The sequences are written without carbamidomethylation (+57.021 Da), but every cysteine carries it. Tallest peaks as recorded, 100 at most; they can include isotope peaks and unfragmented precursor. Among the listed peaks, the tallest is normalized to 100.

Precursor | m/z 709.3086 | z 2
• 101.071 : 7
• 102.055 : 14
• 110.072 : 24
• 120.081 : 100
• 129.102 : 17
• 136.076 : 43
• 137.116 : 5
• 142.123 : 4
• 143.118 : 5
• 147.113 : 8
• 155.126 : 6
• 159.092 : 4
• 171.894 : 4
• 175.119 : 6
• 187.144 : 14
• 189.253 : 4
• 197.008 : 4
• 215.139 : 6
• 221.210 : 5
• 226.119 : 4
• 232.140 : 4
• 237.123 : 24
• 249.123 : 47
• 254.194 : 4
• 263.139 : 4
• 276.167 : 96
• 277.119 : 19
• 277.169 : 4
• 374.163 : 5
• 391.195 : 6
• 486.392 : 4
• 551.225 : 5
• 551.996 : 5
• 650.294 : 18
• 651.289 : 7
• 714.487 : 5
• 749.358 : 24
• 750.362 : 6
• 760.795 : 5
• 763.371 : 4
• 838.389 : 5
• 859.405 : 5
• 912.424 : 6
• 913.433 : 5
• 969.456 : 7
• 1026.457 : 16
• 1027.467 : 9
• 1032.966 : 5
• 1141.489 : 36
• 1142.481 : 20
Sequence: FEDGGYVVCN(deam)TR
ID confidence: confident
Modifications: deamidation on N10
Molecular formula: C60H88N16O22S
Precursor error: +3.3 ppm
Backbone bonds with an ion: 9 of 11
Annotated peaks: 102.06 is immonium E, 120.08 is immonium F, 136.08 is immonium Y, 175.12 is y_1, 249.12 is a_2, 263.14 is internal YV, 276.17 is y_2, 277.12 is b_2, 277.17 is y_2 M+1, 374.16 is y_3-NH3, 391.20 is y_3, 551.23 is y_4, 650.29 is y_5, 749.36 is y_6, 750.36 is y_6 M+1, 912.42 is y_7, 913.43 is y_7 M+1, 969.46 is y_8, 1141.49 is y_10

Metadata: Biological source: Homo sapiens. Sample conditions: material: formalin-fixed paraffin-embedded tumor tissue; clinical group: diffuse large B-cell lymphoma; mixed: patient tumor and super-SILAC cell line standard; extract: tryptic peptides, strong anion exchange fractionation. Proteins were proteolysed with trypsin. Fragmentation method: HCD.